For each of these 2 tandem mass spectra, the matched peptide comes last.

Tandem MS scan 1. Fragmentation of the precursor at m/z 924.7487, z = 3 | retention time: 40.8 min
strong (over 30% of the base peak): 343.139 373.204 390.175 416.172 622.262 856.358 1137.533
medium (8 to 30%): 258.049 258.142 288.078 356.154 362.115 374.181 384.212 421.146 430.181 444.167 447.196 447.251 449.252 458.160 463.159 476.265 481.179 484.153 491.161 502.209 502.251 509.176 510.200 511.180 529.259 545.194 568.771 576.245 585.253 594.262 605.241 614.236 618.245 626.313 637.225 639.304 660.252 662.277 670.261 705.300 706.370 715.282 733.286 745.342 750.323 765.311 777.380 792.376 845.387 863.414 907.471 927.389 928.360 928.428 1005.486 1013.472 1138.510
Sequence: LSC(+57.02)NFQIGDDGVTDLPIAGHC(+57.02)EPEK
Posterior probability: 0.90
Theoretical neutral mass: 2771.2531 Da; Intensity explained: 40%; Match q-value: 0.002
Peak identities: 258.142: y_2-H2O, 343.139: b_3-H2O, 373.204: y_3, 390.175: internal NFQ, 502.251: y_4, 509.176: internal SC(+57.02)NF, 605.241: b_5-NH3, 622.262: b_5, 662.277: y_5, 733.286: b_6-NH3, 750.323: b_6, 845.387: b_7-H2O, 856.358: y_7, 863.414: b_7, 927.389: y_8, 1137.533: y_10

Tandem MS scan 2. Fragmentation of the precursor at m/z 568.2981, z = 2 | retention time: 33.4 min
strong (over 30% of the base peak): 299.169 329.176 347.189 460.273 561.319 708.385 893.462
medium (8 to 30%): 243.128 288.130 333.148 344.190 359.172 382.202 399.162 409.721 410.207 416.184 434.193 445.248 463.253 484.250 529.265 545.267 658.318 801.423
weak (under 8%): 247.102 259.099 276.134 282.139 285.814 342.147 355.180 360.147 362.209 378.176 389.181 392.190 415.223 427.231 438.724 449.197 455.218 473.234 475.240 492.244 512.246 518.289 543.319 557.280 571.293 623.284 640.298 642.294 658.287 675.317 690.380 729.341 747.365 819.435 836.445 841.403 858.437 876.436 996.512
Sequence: ELGQFTIEAK
Posterior probability: 0.99
Theoretical neutral mass: 1134.5921 Da; Intensity explained: 51%; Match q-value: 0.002
Peak identities: 276.134: internal QF, 282.139: b_3-H2O, 299.169: internal LGQ, 329.176: y_3-H2O, 347.189: y_3, 409.721: y_7-H2O^2+, 438.724: y_8-NH3^2+, 460.273: y_4, 561.319: y_5, 658.318: b_6-H2O, 690.380: y_6-H2O, 708.385: y_6, 836.445: y_7, 876.436: y_8-NH3, 893.462: y_8

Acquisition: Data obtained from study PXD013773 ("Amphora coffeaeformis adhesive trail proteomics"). Species of origin: Amphora coffeiformis. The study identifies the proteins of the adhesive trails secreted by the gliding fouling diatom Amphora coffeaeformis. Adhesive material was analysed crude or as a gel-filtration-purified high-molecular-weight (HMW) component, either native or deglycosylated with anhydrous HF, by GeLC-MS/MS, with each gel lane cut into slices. The sample: material: adhesive trail material; extract: purified HMW component; treatment: anhydrous HF; method: Impact HD QTOF, 60 min gradient. Cleaved with trypsin.